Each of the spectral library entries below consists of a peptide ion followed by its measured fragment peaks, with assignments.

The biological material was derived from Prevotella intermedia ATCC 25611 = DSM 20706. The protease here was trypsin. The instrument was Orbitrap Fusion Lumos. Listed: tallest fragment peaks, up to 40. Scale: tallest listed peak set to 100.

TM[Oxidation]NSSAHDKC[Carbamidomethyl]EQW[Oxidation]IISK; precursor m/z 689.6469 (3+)
129.102(42) (y1-H2O)
147.113(29) (y1)
150.054(18)
151.063(32)
157.097(33)
185.092(28) (b2-CH4SO)
214.053(69)
216.134(18) (y2-H2O)
234.145(75) (y2)
249.091(43) (b2)
270.160(15)
298.155(14)
347.229(47) (y3)
460.313(13) (y4)
609.796(12)
625.246(12)
644.377(66) (y5-H2O)
650.626(15)
656.302(14)
662.975(15)
668.313(22) (prec-CH4SO+++)
680.275(28)
683.642(29) (prec-H2O+++)
703.276(17) (b12++)
730.354(25) (y11++)
736.812(15)
766.375(17)
800.381(14) (y13-H2O++)
809.388(30) (y13++)
833.403(19)
844.402(18)
852.904(41) (y14++)
900.922(17) (y15-H2O++)
901.418(42) (y15-NH3++)
909.926(100) (y15++)
983.943(18)
1079.520(27) (y8)
1157.463(26)
1163.523(14)
1472.635(13)
Certainty: 90%

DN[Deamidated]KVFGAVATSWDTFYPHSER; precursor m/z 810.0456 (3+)
120.080(20) (imm. F)
129.102(43)
130.065(6)
136.076(19) (imm. Y)
147.113(10)
159.092(25) (imm. W)
175.119(11) (y1)
264.630(10) (y4++)
313.157(19) (y5++)
341.146(9) (b3-H2O)
375.202(7) (internal VFGA)
391.194(10) (y3)
401.221(8)
440.215(13) (b4-H2O)
458.226(29) (b4)
486.744(7)
528.253(13) (y4)
605.296(6) (b5)
625.306(100) (y5)
688.328(6)
732.393(9)
733.351(11) (b7)
788.370(38) (y6)
791.448(7)
832.420(17) (b8)
903.457(10) (b9)
904.448(6)
935.435(29) (y7)
1036.486(22) (y8)
1103.573(7)
1104.571(10)
1105.572(11)
1134.492(9) (y9-NH3)
1151.509(37) (y9)
1337.588(20) (y10)
1424.622(10) (y11)
1425.623(15) (y11 iso1)
1525.672(9) (y12)
1526.666(11) (y12 iso1)
1596.692(7)
Certainty: 95%